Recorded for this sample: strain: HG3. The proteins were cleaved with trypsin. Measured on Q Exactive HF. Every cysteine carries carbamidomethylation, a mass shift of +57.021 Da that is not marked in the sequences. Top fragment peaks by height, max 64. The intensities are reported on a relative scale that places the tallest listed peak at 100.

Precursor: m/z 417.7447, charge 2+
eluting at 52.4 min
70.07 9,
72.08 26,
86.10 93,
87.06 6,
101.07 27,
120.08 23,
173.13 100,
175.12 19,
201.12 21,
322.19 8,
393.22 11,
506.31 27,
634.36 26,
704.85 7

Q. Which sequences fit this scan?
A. SLQLAFR 0.99

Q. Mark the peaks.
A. immonium L/I at 86.10; immonium Q at 101.07; immonium F at 120.08; a2 at 173.13; y1 at 175.12; b2 at 201.12; y2 at 322.19; y3 at 393.22; y4 at 506.31; y5 at 634.36

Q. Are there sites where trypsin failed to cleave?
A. No missed cleavages.